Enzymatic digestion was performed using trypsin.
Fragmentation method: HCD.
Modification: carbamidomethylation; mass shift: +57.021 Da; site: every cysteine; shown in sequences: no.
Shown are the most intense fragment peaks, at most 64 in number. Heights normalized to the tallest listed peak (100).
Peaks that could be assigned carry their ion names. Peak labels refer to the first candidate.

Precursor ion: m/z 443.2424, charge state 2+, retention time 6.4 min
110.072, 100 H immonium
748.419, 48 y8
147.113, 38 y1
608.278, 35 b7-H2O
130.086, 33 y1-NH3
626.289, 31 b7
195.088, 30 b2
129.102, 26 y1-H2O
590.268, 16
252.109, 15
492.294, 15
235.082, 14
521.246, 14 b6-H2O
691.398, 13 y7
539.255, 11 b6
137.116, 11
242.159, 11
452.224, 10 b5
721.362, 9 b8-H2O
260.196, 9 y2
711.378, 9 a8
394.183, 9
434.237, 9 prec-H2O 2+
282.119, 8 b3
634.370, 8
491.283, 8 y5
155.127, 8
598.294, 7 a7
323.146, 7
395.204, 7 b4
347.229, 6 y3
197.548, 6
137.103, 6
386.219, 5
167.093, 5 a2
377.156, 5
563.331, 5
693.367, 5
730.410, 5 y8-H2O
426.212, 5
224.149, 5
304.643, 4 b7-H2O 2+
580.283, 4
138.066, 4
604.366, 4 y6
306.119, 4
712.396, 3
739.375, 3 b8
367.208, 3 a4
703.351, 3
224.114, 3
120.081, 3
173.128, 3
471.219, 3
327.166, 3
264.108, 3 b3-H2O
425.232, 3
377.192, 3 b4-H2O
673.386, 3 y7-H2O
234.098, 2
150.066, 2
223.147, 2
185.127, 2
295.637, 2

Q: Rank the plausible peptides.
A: HGSLGSSIK
Confidence: very strong

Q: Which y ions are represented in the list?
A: y1, y2, y3, y5, y6, y7 and y8.